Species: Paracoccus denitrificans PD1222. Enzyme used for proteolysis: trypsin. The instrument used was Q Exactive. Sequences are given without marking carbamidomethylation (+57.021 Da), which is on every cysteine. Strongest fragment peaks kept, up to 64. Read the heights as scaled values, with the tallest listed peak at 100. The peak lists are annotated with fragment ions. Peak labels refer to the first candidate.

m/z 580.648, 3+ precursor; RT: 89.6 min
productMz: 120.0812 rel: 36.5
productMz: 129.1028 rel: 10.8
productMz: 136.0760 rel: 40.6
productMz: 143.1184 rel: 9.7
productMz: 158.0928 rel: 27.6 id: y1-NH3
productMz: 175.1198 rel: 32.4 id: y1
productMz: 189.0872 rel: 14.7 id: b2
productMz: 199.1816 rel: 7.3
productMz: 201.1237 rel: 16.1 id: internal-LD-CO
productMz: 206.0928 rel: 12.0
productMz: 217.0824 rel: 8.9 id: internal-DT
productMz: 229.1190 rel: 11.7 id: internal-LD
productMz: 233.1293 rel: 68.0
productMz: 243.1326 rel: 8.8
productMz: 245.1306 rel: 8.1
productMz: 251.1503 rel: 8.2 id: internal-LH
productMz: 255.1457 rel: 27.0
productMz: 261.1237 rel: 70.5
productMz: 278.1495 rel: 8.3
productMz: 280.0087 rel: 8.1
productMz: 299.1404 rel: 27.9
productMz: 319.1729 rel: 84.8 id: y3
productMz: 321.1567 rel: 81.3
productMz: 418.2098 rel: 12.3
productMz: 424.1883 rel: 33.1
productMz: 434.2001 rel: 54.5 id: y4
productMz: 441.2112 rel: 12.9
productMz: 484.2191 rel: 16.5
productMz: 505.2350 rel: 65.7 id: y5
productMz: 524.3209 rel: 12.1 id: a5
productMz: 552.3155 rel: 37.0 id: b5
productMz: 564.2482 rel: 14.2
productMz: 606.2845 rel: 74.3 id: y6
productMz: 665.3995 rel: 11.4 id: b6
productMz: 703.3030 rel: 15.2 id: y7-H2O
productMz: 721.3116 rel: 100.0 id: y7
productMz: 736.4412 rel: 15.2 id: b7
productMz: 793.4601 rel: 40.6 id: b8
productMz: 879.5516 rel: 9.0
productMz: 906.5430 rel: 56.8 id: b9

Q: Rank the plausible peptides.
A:
#1 STLLHIAGLLDTADSGR (near certain)

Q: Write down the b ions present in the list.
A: b2, b5, b6, b7, b8 and b9.

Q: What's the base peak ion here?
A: Identity of m/z 721.3116: y7 - the last 7 residues (DTADSGR), charge 1+.

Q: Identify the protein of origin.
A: ABC transporter related protein (Pden_1839, A1B342), residues 49 to 65.